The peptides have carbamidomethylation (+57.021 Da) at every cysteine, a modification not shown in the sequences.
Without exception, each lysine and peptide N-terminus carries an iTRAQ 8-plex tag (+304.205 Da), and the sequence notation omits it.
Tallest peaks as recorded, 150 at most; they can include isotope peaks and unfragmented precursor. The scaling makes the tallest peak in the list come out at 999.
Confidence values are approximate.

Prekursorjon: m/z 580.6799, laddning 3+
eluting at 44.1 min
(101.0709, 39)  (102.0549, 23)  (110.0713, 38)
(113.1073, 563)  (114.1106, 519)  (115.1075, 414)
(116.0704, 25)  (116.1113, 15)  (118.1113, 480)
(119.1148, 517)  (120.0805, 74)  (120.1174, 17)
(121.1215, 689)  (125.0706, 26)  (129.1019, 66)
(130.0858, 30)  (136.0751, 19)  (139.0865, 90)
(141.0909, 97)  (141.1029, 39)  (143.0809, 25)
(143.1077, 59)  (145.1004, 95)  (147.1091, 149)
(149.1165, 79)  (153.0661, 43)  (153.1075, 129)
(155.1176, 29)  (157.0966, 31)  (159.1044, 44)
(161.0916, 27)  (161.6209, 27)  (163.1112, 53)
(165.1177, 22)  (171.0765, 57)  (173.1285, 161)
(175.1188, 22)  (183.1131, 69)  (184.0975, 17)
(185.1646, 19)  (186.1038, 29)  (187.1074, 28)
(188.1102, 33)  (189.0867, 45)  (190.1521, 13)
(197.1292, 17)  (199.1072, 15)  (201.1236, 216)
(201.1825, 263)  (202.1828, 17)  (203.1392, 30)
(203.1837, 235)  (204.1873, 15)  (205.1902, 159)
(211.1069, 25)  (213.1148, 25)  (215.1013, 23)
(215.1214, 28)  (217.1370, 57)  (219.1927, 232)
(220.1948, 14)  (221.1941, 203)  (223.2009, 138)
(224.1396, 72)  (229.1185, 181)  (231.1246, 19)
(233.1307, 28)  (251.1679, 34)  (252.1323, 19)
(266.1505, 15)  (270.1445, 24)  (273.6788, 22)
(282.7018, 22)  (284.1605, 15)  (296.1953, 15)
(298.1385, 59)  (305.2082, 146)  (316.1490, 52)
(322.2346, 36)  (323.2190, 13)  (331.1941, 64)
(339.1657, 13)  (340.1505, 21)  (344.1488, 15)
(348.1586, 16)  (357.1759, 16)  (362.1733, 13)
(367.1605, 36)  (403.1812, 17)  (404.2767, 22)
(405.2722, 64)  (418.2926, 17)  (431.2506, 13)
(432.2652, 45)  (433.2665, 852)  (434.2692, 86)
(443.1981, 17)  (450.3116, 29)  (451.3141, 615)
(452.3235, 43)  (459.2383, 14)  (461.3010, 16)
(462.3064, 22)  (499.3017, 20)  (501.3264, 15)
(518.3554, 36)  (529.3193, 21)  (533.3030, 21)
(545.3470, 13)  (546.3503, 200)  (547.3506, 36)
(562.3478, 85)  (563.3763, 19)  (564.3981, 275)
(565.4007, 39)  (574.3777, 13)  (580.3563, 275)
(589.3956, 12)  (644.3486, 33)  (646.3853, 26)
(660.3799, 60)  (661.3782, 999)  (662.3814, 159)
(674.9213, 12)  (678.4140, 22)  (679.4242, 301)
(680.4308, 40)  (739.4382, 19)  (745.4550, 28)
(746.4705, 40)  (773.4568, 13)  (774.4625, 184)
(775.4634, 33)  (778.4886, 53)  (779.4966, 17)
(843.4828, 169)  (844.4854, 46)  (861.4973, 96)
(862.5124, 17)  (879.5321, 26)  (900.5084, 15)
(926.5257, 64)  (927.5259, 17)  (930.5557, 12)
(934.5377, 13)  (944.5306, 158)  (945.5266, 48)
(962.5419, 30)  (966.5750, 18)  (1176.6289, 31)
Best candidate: QIDLSTVDLK
How sure: firm, 99%
Formula: C63[13C]14H134N18[15N]2O24
Calculated monoisotopic mass: 1739.0290 Da
Error: -6.4 ppm
Intensity explained: 67%
Bond coverage: 9 of 9
Precursor neutral mass: 1739.018 Da
Order not shown by the fragments: none
Ions assigned: b3 = 661.3782 | b1 = 433.2665 | reporter ion = 121.1215 | y1 = 451.3141 | reporter ion = 113.1073 | reporter ion = 114.1106 | reporter ion = 119.1148 | reporter ion = 118.1113 | reporter ion = 115.1075 | y3 = 679.4242 | y2 = 564.3981 | int(LS) = 201.1236 | b2 = 546.3503 | b4 = 774.4625 | int(ID) = 229.1185 | b5-H2O = 843.4828 | int(LS-CO) = 173.1285 | b3 13C = 662.3814 | b6-H2O = 944.5306 | cleaved tag = 305.2082 | b5 = 861.4973 | b1 13C = 434.2692 | int(LS-H2O) = 183.1131 | a1 = 405.2722 | int(DLS-H2O) = 298.1385 | int(ST-H2O) = 171.0765 | y4 = 778.4886 | int(DLS) = 316.1490 | b6-H2O 13C = 945.5266 | b5-H2O 13C = 844.4854 | int(ST) = 189.0867 | y3 13C = 680.4308 | a4 = 746.4705 | y2 13C = 565.4007 | imm Q = 101.0709 | a2 = 518.3554 | b2 13C = 547.3506 | b3-NH3 = 644.3486 | b4 13C = 775.4634 | b8 = 1176.6289 | b6 = 962.5419 | int(VD-CO) = 187.1074 | int(ST-CO) = 161.0916 | y5 = 879.5321 | int(VD) = 215.1013 | y2^2 = 282.7018 | b2-NH3 = 529.3193 | y6 = 966.5750 | y5-NH3 = 862.5124 | int(STVD) = 403.1812 | y4 13C = 779.4966 | reporter ion = 120.1174 | reporter ion = 116.1113 | a6 = 934.5377

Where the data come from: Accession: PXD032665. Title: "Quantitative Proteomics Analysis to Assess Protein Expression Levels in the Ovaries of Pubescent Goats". This one is from Capra hircus. Conditions of this sample: strain: Anhui white goat; material: ovary; itraq mix: prepubertal and pubertal ovaries. The proteins had been digested by trypsin. Instrument = Q Exactive HF.